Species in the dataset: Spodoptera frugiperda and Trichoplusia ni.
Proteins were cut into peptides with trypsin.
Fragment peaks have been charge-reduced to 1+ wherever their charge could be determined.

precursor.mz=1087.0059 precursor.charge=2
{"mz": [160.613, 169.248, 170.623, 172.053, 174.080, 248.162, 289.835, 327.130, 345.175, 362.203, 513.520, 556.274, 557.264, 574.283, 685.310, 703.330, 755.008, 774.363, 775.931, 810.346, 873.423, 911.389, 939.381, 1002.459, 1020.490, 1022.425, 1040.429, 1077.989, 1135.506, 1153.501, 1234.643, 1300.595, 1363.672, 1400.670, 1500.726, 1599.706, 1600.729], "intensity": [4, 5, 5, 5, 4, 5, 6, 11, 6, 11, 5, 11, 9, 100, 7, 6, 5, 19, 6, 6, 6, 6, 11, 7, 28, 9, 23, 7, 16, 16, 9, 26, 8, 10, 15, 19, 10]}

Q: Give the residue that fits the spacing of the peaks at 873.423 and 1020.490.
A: The distance between the peaks is 147.067, which fits the residue mass of phenylalanine (F), 147.068.

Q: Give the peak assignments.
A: 248.162: y2 +TK | 362.203: y3 +N | 574.283: y5 +PD | 703.330: y6 +E | 774.363: y7 +A | 873.423: y8 +V | 1020.490: y9 +F | 1234.643: y11 +TI | 1363.672: y12 +E | 1500.726: y13 +H | 810.346: b8 | 939.381: b9 +E | 1040.429: b10 +T | 1153.501: b11 +I | 1300.595: b12 +F | 1599.706: b15 +VAE | 345.175: y3-NH3 | 556.274: y5-H2O | 557.264: y5-NH3 | 685.310: y6-H2O | 1022.425: b10-H2O | 1135.506: b11-H2O | 911.389: a9 | 1077.989: p-H2O++ | 327.130: PDN internal

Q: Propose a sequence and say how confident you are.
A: VASANDDHETIFVAEPDNTK - very strong

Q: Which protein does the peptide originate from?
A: Dolichyl-diphosphooligosaccharide--protein glycosyltransferase subunit 2 (LOC113496346, A0A7E5VSK8, Trichoplusia ni), residues 427 to 446.